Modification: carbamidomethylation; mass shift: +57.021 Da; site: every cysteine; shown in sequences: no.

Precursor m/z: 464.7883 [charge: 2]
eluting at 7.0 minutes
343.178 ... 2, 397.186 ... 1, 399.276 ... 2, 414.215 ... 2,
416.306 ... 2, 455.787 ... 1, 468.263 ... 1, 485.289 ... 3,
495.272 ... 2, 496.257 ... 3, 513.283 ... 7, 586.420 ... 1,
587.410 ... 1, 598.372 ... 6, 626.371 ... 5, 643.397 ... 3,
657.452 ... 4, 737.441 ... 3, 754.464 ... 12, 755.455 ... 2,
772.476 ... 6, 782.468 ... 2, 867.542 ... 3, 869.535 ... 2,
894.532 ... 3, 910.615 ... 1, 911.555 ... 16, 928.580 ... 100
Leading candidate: RDAAVLKR - secure
Calculated monoisotopic mass: 927.5614 Da; Mass error: +0.7 ppm; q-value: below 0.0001; Residues whose order the peaks leave open: none
Ion assignments: y3 = 416.306, y5 = 586.420, y6 = 657.452, y7 = 772.476, b3 = 343.178, b4 = 414.215, b5 = 513.283, b6 = 626.371, b7 = 754.464, y3-NH3 = 399.276, y7-NH3 = 755.455, b4-NH3 = 397.186, b5-H2O = 495.272, b5-NH3 = 496.257, b7-NH3 = 737.441, a5 = 485.289, a6 = 598.372, parent-H2O++ = 455.787, parent = 928.580

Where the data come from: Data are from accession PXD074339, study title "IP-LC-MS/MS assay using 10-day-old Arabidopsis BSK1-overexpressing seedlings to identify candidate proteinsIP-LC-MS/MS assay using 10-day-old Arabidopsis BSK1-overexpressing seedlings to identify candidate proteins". Origin (species): Arabidopsis thaliana. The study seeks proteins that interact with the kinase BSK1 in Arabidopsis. Sample conditions: material: seedlings; time: 10 days; extract: anti-GFP immunoprecipitation. Peptides were produced with trypsin as the protease. MS/MS on timsTOF Pro, fragmentation by CID.